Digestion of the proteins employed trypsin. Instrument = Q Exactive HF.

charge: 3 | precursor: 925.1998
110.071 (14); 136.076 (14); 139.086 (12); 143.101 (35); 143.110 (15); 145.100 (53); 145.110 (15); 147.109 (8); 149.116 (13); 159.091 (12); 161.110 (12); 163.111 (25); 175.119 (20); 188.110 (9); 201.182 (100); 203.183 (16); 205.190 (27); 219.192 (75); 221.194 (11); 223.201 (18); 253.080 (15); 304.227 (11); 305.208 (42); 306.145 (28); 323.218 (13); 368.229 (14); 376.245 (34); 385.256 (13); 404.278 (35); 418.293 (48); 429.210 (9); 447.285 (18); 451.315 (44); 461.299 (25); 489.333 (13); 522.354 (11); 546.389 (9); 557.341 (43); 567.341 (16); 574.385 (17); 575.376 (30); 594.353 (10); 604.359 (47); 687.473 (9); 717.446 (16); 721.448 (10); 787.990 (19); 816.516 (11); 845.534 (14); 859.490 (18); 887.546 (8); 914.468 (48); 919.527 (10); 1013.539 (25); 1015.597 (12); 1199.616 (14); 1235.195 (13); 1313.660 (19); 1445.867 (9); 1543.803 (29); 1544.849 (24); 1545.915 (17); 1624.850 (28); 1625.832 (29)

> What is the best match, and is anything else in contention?
[iTRAQ8plex]-LADIK[iTRAQ8plex]PTINWVGGQDTAPLR
Probability correct: 99%

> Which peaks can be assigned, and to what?
  159.091 imm W
  175.119 y1
  368.229 y3-NH3
  385.256 y3
  418.293 b1
  489.333 b2
  557.341 y5
  575.376 b5²⁺
  604.359 b3
  717.446 b4
  787.990 b9²⁺
  914.468 y9
  919.527 prec-NH3³⁺
  1013.539 y10
  1199.616 y11
  1313.660 y12
  1624.850 y15